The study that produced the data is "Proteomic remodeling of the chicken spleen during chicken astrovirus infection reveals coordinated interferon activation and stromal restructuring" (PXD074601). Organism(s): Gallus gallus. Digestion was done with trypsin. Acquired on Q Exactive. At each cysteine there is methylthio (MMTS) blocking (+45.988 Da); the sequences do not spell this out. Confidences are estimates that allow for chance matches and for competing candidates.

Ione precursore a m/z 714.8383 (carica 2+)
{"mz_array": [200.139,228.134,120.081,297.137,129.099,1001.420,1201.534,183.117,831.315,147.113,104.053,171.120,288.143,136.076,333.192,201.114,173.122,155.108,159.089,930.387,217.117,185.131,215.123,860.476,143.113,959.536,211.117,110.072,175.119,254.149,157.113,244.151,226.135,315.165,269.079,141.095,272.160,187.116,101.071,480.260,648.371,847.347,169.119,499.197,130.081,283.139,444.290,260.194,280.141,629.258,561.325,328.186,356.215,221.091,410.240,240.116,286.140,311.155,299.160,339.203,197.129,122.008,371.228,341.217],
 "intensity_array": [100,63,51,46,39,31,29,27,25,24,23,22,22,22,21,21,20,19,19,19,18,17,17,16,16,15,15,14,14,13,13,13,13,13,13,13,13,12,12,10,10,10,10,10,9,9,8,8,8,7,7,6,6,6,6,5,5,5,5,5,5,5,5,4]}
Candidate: NLSLAVSDCFWK, 0.99
Molecular formula: C64H97N15O18S2
Calculated mass: 1427.6577 Da
Backbone bonds with an ion: 9 of 11
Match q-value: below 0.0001
Protein match: Dynamin-like GTPase OPA1, mitochondrial (OPA1, Q5F499)
Protein's organism: Gallus gallus
Stretches of unproven order: N1-L2, S7-D8
What each peak is: 120.081 = imm(F), 147.113 = y1, 159.089 = imm(W), 200.139 = a2, 228.134 = b2, 254.149 = SLA-H2O internal, 272.160 = SLA internal, 315.165 = b3, 333.192 = y2, 371.228 = SLAV internal, 410.240 = b4-H2O, 480.260 = y3, 629.258 = y4, 831.315 = y6, 930.387 = y7, 1001.420 = y8, 1201.534 = y10